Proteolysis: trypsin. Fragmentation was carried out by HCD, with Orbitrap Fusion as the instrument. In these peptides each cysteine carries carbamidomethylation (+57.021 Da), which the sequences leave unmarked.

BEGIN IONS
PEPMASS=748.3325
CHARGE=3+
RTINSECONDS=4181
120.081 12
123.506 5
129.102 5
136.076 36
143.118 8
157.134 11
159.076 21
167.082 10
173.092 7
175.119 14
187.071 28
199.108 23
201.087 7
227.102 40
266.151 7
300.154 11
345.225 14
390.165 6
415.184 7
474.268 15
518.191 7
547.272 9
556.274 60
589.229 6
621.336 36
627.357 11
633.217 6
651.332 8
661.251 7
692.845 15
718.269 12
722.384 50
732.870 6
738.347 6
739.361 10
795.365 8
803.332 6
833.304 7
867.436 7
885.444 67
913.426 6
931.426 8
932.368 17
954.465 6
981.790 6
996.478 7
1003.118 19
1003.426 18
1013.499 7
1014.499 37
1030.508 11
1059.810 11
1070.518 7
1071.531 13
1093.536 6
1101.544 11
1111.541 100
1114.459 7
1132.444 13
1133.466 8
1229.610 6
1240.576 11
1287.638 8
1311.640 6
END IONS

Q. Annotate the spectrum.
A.
F immonium: 120.08
Y immonium: 136.08
a2: 159.08
internal-EA-CO: 173.09
y1: 175.12
b2: 187.07
internal-EP-CO: 199.11
internal-EA: 201.09
internal-EP: 227.10
b3: 300.15
y3: 345.23
internal-PEY: 390.17
b4: 415.18
y4: 474.27
y9-H2O++: 547.27
y9++: 556.27
y5: 621.34
internal-PSM(ox)EAE: 661.25
y6: 722.38
b8: 803.33
y7-H2O: 867.44
y7: 885.44
b9: 932.37
y8-H2O: 996.48
y8: 1014.50
y9-H2O: 1093.54
y9: 1111.54
b11: 1132.44
y10: 1240.58
y11: 1311.64

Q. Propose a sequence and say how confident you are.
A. {"DALDGPSM(ox)EAEPEYTFEGLR": "confident"}